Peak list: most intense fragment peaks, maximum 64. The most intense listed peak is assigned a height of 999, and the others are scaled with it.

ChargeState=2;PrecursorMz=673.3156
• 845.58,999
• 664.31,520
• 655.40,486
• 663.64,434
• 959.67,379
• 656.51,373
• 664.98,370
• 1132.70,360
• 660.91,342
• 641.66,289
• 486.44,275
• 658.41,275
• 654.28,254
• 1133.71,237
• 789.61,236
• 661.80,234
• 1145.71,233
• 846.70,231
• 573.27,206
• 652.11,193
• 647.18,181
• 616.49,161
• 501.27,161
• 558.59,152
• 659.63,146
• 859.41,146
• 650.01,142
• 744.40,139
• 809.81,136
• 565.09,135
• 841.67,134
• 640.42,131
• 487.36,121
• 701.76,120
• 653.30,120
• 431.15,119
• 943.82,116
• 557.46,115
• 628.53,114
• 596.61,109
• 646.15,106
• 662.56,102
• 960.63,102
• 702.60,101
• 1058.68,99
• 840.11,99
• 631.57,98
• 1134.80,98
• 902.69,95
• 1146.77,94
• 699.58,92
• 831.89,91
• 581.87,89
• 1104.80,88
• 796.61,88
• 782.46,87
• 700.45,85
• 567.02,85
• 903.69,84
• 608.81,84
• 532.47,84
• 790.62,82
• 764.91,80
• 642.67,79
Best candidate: SLGENPSEEDLR
Estimated probability: 99%
Could also be: nothing close
PTMs: none
Chemical formula: C54H88N16O24
Matched intensity: 25%
Residues the ladder does not order: S1-L2, G3-E4, P6-E8, E9-D10, L11-R12
Peak labels: {"b5": 501.27, "y4": 532.47, "p-H2O^2": 664.31, "b8-H2O": 796.61, "y7": 845.58, "y7+i": 846.70, "y8": 959.67, "y8+i": 960.63, "b10": 1058.68, "y10": 1145.71, "y10+i": 1146.77}

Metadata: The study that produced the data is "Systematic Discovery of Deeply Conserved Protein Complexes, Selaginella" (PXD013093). organism=Selaginella moellendorffii. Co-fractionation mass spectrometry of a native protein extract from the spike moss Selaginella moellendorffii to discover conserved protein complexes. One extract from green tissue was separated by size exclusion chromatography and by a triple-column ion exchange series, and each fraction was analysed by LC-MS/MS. Conditions of this sample: run type: fraction series; material: green tissue; extract: native protein extract, size exclusion chromatography; fraction: SEC fraction 05. Digest: trypsin. The instrument was Orbitrap Fusion Lumos. Fragments were measured at unit resolution, so match them within 0.5 m/z.